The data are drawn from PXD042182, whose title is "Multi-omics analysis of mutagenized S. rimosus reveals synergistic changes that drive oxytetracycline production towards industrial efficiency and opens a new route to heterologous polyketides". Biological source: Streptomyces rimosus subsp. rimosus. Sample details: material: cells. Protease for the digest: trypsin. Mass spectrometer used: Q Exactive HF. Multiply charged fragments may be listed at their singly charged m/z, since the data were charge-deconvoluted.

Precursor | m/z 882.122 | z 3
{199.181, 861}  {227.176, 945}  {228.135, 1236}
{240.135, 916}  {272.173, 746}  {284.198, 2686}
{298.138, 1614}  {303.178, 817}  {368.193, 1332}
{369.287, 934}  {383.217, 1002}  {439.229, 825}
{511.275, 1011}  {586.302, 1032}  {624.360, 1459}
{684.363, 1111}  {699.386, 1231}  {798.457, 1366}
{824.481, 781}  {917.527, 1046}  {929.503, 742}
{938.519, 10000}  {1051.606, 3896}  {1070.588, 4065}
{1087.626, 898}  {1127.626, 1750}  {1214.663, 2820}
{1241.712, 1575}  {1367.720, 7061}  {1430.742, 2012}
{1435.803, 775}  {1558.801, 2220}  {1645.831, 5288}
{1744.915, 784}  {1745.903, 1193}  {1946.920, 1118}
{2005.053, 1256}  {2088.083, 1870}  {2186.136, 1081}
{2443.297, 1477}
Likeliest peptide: NSPAAQAFLVSGASEYLGGTVLQHAR (very high, 99%)
Modifications: none
Molecular formula: C116H182N34O37
Calculated monoisotopic mass: 2643.3405 Da
Source protein: Demethylspheroidene O-methyltransferase (crtF1, A0ABY3YU44)
Peak identities:
938.519 → y9
1645.831 → y16
1051.606 → y10
1214.663 → y11
1558.801 → y15
1430.742 → y13
2443.297 → y24
624.360 → y5
368.193 → internal-PAAQ
2005.053 → y19
228.135 → internal-LGG
2186.136 → y21-18
586.302 → internal-PAAQAF
511.275 → y4
383.217 → y3
240.135 → internal-PAA
439.229 → internal-PAAQA
1744.915 → y17
824.481 → y7
929.503 → y18^2+